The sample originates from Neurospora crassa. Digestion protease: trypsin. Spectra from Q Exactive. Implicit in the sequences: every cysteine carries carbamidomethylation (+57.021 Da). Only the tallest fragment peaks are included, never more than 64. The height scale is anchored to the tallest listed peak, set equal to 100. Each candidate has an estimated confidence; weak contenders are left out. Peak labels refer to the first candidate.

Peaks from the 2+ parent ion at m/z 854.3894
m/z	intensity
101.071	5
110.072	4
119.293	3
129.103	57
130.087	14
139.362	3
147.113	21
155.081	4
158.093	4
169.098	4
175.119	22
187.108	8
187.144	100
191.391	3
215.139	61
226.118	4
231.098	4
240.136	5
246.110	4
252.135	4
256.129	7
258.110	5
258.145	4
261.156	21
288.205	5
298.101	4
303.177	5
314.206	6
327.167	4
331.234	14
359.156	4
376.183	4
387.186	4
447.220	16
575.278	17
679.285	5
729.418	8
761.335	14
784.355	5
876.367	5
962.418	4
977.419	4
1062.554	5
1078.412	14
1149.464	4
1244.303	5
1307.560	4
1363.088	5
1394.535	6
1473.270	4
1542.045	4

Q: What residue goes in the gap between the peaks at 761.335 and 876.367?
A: Subtraction gives 115.032, which matches the residue mass of aspartate (D) (115.027).

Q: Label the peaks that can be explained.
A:
147.113	y_1
261.156	y_2
376.183	y_3
447.220	y_4
575.278	y_6
761.335	y_8
876.367	y_9
1149.464	y_12
215.139	b_2
314.206	b_3
129.103	y_1-H2O
130.087	y_1-NH3
359.156	y_3-NH3
187.144	a_2
169.098	int(VS-H2O)
187.108	int(VS)
246.110	int(SSA)
258.110	int(EGA)

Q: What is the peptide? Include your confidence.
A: {"TIVSSAASDDGEGAADNK": "99%"}

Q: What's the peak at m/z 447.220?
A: The peak at m/z 447.220 is the ion y_4, which here means the last 4 residues (ADNK), charge 1+.